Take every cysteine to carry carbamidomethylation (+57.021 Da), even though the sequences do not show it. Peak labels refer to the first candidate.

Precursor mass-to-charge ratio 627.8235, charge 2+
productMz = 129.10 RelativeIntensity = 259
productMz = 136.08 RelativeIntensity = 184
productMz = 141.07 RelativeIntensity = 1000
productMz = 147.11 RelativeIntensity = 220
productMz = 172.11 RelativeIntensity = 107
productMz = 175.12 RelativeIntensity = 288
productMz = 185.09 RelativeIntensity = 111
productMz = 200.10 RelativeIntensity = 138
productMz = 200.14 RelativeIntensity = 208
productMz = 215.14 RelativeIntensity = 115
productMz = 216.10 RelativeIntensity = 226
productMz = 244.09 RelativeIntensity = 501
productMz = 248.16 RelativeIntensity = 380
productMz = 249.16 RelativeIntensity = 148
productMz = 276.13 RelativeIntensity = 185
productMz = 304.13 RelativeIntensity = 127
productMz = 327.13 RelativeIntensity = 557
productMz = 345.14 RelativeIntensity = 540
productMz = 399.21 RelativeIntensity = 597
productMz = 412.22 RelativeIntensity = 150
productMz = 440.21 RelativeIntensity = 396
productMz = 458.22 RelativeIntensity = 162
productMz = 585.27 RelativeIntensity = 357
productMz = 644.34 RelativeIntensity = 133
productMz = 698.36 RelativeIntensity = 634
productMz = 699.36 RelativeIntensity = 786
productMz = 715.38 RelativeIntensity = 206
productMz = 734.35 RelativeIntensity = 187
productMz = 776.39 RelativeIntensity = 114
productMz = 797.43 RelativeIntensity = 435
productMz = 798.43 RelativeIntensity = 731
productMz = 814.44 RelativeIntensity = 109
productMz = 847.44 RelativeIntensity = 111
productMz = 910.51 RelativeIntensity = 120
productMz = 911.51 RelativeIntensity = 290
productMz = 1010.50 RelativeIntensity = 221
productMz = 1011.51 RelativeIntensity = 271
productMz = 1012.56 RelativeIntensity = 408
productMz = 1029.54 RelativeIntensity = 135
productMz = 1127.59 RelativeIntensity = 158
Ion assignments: 698.36 [y6], 327.13 [b4-H2O], 345.14 [b4], 797.43 [y7], 440.21 [b5-H2O], 175.12 [y1], 458.22 [b5], 910.51 [y8]
Possible sequences:
1. DTGALVVETGHR | 0.80
2. other | 0.20

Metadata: The protein sample was treated with trypsin for digestion. Instrument = Q Exactive Plus; fragmentation = HCD.